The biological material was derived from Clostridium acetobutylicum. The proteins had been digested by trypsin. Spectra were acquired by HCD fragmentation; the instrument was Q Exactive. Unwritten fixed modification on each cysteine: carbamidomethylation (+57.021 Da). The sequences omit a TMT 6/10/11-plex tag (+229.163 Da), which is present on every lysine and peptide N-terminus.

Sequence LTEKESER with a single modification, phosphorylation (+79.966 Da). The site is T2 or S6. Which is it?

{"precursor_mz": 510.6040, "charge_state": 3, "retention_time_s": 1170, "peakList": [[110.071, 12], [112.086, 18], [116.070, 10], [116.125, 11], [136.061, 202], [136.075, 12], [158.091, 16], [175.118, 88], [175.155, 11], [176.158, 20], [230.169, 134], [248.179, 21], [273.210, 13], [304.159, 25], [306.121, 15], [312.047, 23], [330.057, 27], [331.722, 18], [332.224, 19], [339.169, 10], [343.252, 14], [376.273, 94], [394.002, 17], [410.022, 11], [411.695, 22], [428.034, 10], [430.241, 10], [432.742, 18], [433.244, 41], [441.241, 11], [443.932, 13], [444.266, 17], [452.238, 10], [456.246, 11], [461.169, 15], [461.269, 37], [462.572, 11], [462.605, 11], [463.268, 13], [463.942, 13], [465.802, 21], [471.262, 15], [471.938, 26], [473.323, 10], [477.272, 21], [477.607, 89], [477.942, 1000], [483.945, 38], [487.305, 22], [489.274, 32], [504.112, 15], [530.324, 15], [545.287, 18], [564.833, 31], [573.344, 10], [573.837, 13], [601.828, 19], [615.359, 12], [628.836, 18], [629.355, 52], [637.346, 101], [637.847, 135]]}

The site is S6, and the peptide is written LTEKES[Phospho]ER. The modification must be on S6, not on T2, to fit b4 2+ at 465.802, b5 2+ at 530.324 and b3 at 573.344.

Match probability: 99%
Fragment assignments:
- y1, 175.118
- y2, 304.159
- b1, 343.252
- b3, 573.344
- b4 2+, 465.802
- b5 2+, 530.324
- y1-NH3, 158.091
- y5-H3PO4 2+, 430.241
- y7-H3PO4 2+, 545.287
- b6-H3PO4 2+, 564.833
- b7-H3PO4 2+, 629.355
- prec-H3PO4 3+, 477.942
- int(EK), 487.305
- R-NH3 immonium, 112.086
- tag ion, 230.169